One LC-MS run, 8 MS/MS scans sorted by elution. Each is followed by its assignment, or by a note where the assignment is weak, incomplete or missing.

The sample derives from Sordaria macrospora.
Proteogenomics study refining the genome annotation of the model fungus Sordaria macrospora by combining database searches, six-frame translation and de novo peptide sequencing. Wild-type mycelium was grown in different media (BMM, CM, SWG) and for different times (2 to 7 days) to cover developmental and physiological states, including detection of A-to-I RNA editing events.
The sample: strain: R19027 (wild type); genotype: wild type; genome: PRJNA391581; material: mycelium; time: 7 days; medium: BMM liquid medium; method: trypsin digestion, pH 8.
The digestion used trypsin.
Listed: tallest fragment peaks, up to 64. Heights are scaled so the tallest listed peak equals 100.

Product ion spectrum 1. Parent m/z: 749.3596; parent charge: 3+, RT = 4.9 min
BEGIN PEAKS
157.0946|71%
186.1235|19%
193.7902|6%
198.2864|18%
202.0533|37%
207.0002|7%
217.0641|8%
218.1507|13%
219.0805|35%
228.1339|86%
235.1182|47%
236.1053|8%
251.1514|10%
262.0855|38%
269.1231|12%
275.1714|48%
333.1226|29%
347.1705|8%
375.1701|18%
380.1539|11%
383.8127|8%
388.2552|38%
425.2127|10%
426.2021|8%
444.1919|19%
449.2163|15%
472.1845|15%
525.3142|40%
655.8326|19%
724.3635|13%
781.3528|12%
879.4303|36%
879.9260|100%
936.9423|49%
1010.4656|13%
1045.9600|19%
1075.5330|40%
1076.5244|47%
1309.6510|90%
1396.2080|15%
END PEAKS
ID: GVAM(ox)NPVDHPHGGGNHQHIGKA [90%]
Matched intensity: 62%; Protein's organism: Sordaria macrospora
Peaks accounted for: 218.1507 [y2]; 275.1714 [y3]; 388.2552 [y4]; 525.3142 [y5]; 1075.5330 [y11]; 1309.6510 [y13]; 879.4303 [y17²⁺]; 157.0946 [b2]; 228.1339 [b3]; 375.1701 [b4]; 425.2127 [b5-CH4SO]; 472.1845 [b5-NH3]; 186.1235 [GK internal]; 219.0805 [AM(ox) internal]; 235.1182 [HP internal]; 251.1514 [HI internal]; 262.0855 [M(ox)N internal]; 333.1226 [AM(ox)N internal]; 449.2163 [PVDH internal]

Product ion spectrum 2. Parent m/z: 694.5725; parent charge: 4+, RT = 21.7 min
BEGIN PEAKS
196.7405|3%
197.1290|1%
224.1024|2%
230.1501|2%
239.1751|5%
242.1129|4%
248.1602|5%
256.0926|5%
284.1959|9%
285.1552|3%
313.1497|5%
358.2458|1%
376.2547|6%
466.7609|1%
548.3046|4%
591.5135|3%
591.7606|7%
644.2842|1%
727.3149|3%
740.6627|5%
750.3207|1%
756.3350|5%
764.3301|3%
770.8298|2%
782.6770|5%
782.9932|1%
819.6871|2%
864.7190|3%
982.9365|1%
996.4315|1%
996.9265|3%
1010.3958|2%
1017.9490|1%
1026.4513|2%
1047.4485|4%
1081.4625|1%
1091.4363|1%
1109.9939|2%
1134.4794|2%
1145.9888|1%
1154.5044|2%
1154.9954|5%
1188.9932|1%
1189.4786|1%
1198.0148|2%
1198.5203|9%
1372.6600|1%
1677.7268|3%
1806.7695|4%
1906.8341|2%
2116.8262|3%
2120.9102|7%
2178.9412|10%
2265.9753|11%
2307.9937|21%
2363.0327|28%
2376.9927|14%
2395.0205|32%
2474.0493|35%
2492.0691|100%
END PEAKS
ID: AIVPSGASTGQHEAC(gsh)ELRDGDKTK [35%] / something unlisted [65%]
Peaks accounted for: 248.1602 [y2]; 376.2547 [y3]; 548.3046 [y5]; 466.7609 [y8²⁺]; 1806.7695 [y13]; 996.4315 [y15²⁺]; 727.3149 [y17³⁺]; 2307.9937 [y19]; 1154.5044 [y19²⁺]; 2395.0205 [y20]; 1198.0148 [y20²⁺]; 2492.0691 [y21]; 284.1959 [b3]; 230.1501 [y2-H2O]; 358.2458 [y3-H2O]; 1081.4625 [y17-H2O²⁺]; 1145.9888 [y19-NH3²⁺]; 2376.9927 [y20-H2O]; 2474.0493 [y21-H2O]; 1134.4794 [b20-NH3²⁺]; 197.1290 [VP internal]; 224.1024 [PSG-H2O internal]; 242.1129 [PSG internal]; 313.1497 [PSGA internal]

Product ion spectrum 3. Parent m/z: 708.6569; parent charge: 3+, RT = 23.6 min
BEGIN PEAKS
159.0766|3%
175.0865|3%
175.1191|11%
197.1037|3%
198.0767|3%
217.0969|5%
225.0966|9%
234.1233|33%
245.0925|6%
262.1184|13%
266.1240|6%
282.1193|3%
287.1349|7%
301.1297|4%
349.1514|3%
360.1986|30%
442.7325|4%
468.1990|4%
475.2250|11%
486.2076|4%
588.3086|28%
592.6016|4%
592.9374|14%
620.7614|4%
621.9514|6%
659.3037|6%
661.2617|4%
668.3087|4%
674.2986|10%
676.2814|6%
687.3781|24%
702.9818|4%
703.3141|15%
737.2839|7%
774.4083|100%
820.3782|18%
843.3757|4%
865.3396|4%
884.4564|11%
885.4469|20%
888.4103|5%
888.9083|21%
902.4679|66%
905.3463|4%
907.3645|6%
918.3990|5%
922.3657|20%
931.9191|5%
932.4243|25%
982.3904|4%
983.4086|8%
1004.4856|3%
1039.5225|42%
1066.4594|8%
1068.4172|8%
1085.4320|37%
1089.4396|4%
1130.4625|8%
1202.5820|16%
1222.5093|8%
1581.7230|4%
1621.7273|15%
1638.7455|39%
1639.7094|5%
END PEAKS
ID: NFSHGSYEYHQSVIDNAR [99%]
Matched intensity: 71%; Protein's organism: Sordaria macrospora
Peaks accounted for: 175.1191 [y1]; 360.1986 [y3]; 475.2250 [y4]; 588.3086 [y5]; 687.3781 [y6]; 774.4083 [y7]; 902.4679 [y8]; 1039.5225 [y9]; 1202.5820 [y10]; 1581.7230 [y13]; 1638.7455 [y14]; 888.4103 [y15²⁺]; 931.9191 [y16²⁺]; 262.1184 [b2]; 349.1514 [b3]; 486.2076 [b4]; 922.3657 [b8]; 1085.4320 [b9]; 884.4564 [y8-H2O]; 885.4469 [y8-NH3]; 442.7325 [y8-H2O²⁺]; 1621.7273 [y14-NH3]; 245.0925 [b2-NH3]; 468.1990 [b4-H2O]; 905.3463 [b8-NH3]; 234.1233 [a2]; 702.9818 [parent-NH3³⁺]; 197.1037 [SH-CO internal]; 225.0966 [SH internal]; 266.1240 [HQ internal]; 282.1193 [SHG internal]; 301.1297 [YH internal]

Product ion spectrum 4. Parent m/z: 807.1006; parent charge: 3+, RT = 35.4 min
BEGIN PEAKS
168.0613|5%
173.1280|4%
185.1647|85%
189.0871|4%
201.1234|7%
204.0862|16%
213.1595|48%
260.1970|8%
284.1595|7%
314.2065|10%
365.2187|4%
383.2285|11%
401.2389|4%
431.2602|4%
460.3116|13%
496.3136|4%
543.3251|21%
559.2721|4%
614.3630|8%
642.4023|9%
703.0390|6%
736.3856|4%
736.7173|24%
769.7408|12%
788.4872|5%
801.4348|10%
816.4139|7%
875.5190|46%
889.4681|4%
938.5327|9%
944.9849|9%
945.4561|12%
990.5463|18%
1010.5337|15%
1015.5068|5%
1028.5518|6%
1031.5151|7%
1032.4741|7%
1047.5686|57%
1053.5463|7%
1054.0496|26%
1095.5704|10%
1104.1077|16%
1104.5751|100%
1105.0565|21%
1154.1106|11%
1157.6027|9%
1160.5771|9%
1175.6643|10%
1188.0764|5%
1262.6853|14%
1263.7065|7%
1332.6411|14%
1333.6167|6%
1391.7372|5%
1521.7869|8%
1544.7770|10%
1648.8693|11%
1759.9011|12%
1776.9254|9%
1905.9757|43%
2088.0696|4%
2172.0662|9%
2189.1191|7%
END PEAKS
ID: IVTSIEQKEESKGN(deam)STQVSLIK [99%]
Matched intensity: 54%; Protein's organism: Sordaria macrospora
Peaks accounted for: 260.1970 [y2]; 460.3116 [y4]; 788.4872 [y7]; 875.5190 [y8]; 990.5463 [y9]; 1047.5686 [y10]; 1175.6643 [y11]; 1262.6853 [y12]; 1391.7372 [y13]; 1648.8693 [y15]; 1776.9254 [y16]; 1905.9757 [y17]; 1053.5463 [y19²⁺]; 736.3856 [y20³⁺]; 213.1595 [b2]; 314.2065 [b3]; 401.2389 [b4]; 1028.5518 [b9]; 1157.6027 [b10]; 1544.7770 [b14]; 816.4139 [b15²⁺]; 1759.9011 [y16-NH3]; 944.9849 [y17-NH3²⁺]; 2088.0696 [y19-H2O]; 2189.1191 [y20-H2O]; 383.2285 [b4-H2O]; 496.3136 [b5-H2O]; 1015.5068 [b19-NH3²⁺]; 185.1647 [a2]; 173.1280 [VT-CO internal]; 189.0871 [TS internal]; 201.1234 [VT internal]

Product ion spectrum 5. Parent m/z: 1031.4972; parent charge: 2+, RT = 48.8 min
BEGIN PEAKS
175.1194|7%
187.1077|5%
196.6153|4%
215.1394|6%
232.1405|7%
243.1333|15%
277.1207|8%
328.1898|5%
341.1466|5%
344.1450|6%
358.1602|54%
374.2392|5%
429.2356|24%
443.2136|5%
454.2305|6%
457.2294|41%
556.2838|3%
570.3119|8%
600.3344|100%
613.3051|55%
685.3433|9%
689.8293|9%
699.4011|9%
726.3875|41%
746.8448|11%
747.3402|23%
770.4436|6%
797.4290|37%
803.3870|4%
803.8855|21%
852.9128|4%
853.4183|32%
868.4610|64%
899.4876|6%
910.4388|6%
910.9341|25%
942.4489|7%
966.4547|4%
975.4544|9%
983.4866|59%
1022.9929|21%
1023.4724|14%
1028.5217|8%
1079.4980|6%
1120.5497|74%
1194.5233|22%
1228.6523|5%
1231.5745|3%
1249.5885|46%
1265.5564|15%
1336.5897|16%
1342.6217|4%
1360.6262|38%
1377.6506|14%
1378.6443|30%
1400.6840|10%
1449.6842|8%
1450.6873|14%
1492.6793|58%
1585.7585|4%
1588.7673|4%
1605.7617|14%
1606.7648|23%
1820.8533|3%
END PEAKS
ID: IEDVIDQEHDAALGN(-nh3)GGLGR [70%] / something unlisted [30%]
Peaks accounted for: 175.1194 [y1]; 232.1405 [y2]; 556.2838 [y6]; 613.3051 [y7]; 726.3875 [y8]; 797.4290 [y9]; 868.4610 [y10]; 983.4866 [y11]; 1120.5497 [y12]; 1249.5885 [y13]; 1377.6506 [y14]; 1492.6793 [y15]; 746.8448 [y15²⁺]; 1605.7617 [y16]; 803.3870 [y16²⁺]; 852.9128 [y17²⁺]; 910.4388 [y18²⁺]; 243.1333 [b2]; 358.1602 [b3]; 457.2294 [b4]; 570.3119 [b5]; 685.3433 [b6]; 942.4489 [b8]; 1079.4980 [b9]; 1194.5233 [b10]; 1265.5564 [b11]; 1336.5897 [b12]; 1449.6842 [b13]; 966.4547 [y11-NH3]; 1231.5745 [y13-H2O]; 1360.6262 [y14-NH3]; 215.1394 [a2]; 429.2356 [a4]; 1022.9929 [parent-NH3²⁺]; 344.1450 [EDV internal]; 443.2136 [DVID internal]; 1606.7648 [y16 M+1]

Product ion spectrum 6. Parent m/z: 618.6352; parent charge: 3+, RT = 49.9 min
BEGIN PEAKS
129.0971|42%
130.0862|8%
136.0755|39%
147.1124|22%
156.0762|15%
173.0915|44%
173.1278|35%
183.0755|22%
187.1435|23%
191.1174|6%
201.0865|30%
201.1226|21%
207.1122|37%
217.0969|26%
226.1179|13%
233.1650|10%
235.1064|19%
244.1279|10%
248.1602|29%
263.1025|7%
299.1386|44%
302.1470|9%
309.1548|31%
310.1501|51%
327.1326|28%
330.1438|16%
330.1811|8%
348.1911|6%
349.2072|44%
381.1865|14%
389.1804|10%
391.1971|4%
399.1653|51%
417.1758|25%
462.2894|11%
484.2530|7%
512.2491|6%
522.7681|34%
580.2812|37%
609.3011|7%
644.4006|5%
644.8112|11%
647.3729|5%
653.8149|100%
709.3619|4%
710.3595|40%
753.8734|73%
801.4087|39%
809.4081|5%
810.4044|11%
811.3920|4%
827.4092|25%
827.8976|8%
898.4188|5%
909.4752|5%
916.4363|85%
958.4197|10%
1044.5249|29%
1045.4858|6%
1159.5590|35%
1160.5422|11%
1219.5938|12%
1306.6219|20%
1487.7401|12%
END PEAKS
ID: EAFSLFDKDGD(-h2o)GQITTK [85%] / something unlisted [15%]
Matched intensity: 66%; Protein's organism: Sordaria macrospora
Peaks accounted for: 147.1124 [y1]; 248.1602 [y2]; 349.2072 [y3]; 462.2894 [y4]; 647.3729 [y6]; 801.4087 [y8]; 916.4363 [y9]; 1044.5249 [y10]; 522.7681 [y10²⁺]; 1159.5590 [y11]; 580.2812 [y11²⁺]; 1306.6219 [y12]; 653.8149 [y12²⁺]; 710.3595 [y13²⁺]; 753.8734 [y14²⁺]; 827.4092 [y15²⁺]; 201.0865 [b2]; 130.0862 [y1-NH3]; 898.4188 [y9-H2O]; 644.8112 [y12-H2O²⁺]; 183.0755 [b2-H2O]; 330.1438 [b3-H2O]; 417.1758 [b4-H2O]; 173.0915 [a2]; 173.1278 [SL-CO internal]; 201.1226 [SL internal]; 207.1122 [FS-CO internal]; 217.0969 [FS-H2O internal]; 235.1064 [FS internal]; 244.1279 [DK internal]; 263.1025 [FD internal]; 330.1811 [FSL-H2O internal]; 348.1911 [FSL internal]; 391.1971 [FDK internal]

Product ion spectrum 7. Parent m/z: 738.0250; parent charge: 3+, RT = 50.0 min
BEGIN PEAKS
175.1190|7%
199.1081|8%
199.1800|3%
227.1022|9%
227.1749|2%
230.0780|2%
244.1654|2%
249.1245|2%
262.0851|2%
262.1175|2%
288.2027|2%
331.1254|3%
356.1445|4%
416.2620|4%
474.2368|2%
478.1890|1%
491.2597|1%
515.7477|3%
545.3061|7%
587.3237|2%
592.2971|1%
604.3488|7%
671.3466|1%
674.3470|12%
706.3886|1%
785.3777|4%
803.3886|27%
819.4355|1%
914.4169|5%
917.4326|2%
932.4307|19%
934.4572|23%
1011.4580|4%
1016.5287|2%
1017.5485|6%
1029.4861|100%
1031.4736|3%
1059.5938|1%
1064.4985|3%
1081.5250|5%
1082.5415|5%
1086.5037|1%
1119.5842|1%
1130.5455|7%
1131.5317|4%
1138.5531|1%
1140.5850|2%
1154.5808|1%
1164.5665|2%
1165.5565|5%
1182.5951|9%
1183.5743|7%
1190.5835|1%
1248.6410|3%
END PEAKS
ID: KTFNITNDFTPEEEEQIR picked at isotope +1 [99%]
Matched intensity: 78%; Protein's organism: Sordaria macrospora
Peaks accounted for: 175.1190 [y1]; 288.2027 [y2]; 416.2620 [y3]; 545.3061 [y4]; 674.3470 [y5]; 803.3886 [y6]; 932.4307 [y7]; 1029.4861 [y8]; 491.2597 [b4]; 604.3488 [b5]; 819.4355 [b7]; 934.4572 [b8]; 1081.5250 [b9]; 785.3777 [y6-H2O]; 914.4169 [y7-H2O]; 474.2368 [b4-NH3]; 587.3237 [b5-NH3]; 917.4326 [b8-NH3]; 1064.4985 [b9-NH3]; 1164.5665 [b10-H2O]; 1165.5565 [b10-NH3]; 199.1081 [TP internal]; 227.1022 [PE internal]; 230.0780 [ND internal]; 249.1245 [TF internal]; 262.1175 [FN internal]; 331.1254 [TND internal]; 356.1445 [PEE internal]

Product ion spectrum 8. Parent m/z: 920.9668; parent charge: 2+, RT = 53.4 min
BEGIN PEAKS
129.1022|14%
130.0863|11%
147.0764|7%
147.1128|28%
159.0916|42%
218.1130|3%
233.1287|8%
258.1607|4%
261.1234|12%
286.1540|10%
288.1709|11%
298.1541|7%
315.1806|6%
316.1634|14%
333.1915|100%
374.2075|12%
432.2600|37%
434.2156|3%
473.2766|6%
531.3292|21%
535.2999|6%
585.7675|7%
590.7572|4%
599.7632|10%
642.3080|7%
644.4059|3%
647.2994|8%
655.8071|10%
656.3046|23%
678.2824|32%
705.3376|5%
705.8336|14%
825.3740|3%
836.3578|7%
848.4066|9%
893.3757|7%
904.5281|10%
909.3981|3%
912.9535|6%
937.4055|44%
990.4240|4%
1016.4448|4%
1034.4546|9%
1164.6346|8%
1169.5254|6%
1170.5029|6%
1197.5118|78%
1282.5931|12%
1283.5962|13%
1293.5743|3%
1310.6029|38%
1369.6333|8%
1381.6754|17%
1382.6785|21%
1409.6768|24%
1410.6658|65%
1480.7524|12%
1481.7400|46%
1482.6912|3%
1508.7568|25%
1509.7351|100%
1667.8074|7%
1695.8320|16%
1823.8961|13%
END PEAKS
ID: NYREDGTTPYIVVWK [99%]
Matched intensity: 62%; Protein's organism: Sordaria macrospora
Peaks accounted for: 147.1128 [y1]; 333.1915 [y2]; 432.2600 [y3]; 531.3292 [y4]; 644.4059 [y5]; 904.5281 [y7]; 434.2156 [b3]; 678.2824 [b5]; 836.3578 [b7]; 937.4055 [b8]; 1034.4546 [b9]; 1197.5118 [b10]; 1310.6029 [b11]; 655.8071 [b11²⁺]; 1409.6768 [b12]; 705.3376 [b12²⁺]; 1508.7568 [b13]; 129.1022 [y1-H2O]; 130.0863 [y1-NH3]; 315.1806 [y2-H2O]; 316.1634 [y2-NH3]; 1016.4448 [b9-H2O]; 590.7572 [b10-NH3²⁺]; 1293.5743 [b11-NH3]; 647.2994 [b11-NH3²⁺]; 1169.5254 [a10]; 1381.6754 [a12]; 1480.7524 [a13]; 233.1287 [PY-CO internal]; 258.1607 [VW-CO internal]; 261.1234 [PY internal]; 286.1540 [VW internal]; 374.2075 [PYI internal]; 473.2766 [PYIV internal]; 159.0916 [imm(W)]; 1382.6785 [a12 M+1]